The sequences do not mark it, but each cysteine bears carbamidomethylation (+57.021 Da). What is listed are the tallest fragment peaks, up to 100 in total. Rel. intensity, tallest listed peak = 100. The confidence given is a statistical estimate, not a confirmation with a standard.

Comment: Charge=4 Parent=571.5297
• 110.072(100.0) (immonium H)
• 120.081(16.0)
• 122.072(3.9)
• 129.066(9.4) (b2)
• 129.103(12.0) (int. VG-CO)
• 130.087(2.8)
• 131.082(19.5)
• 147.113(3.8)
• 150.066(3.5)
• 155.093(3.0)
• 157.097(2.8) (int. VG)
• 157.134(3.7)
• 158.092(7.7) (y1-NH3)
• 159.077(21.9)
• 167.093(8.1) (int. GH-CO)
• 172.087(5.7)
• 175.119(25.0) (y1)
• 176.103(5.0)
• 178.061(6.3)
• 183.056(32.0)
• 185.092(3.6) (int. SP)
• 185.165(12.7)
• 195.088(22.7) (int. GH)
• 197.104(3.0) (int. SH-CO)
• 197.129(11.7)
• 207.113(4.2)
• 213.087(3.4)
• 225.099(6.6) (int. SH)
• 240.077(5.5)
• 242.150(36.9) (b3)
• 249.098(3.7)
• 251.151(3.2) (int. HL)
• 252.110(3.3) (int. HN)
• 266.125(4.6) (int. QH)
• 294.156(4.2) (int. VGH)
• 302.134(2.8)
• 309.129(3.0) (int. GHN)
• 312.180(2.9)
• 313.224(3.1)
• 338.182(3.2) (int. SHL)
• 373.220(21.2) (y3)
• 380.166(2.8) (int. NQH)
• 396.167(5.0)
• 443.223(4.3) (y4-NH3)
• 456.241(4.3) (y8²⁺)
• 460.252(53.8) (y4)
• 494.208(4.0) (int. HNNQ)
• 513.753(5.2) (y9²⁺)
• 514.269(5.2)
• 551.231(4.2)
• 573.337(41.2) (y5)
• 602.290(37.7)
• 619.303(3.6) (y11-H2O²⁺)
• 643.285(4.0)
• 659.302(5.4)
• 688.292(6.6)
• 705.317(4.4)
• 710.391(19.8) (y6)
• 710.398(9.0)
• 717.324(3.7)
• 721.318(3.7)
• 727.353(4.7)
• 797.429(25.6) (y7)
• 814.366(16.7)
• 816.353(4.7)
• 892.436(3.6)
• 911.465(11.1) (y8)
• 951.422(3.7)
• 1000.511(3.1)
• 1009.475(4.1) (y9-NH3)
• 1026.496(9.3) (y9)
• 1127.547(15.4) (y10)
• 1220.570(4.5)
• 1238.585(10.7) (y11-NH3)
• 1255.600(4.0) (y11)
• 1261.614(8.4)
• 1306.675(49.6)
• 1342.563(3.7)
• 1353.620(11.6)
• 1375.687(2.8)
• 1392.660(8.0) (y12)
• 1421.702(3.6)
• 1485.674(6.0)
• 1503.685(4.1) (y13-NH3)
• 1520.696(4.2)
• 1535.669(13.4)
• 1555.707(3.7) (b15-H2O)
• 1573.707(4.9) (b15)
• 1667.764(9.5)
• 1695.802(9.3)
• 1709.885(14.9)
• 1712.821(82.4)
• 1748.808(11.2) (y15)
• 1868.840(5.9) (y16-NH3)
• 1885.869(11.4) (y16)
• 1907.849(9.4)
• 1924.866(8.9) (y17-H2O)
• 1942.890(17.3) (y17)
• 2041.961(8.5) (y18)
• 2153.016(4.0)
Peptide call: GALVGHNNQHQTN(deam)NSHLSPTR - 98%
Modified residues: deamidation on N13
Precursor error: -0.2 ppm
Share of listed intensity explained: 52%
Bonds covered: 16 of 20
Measured neutral mass: 2282.090 Da
Order taken from the database: G1-A2, N7-Q9, P19-T20

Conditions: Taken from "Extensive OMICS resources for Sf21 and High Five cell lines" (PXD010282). The study's record names Spodoptera frugiperda and Trichoplusia ni. Recorded for this sample: strain: Sf21; material: cells; extract: tryptic peptides, high pH reversed-phase prefractionated; method: MaxQuant Andromeda peak list, HCD FTMS. The proteins were cleaved with trypsin. Fragment m/z values are singly charged equivalents where a charge could be assigned, and as recorded otherwise.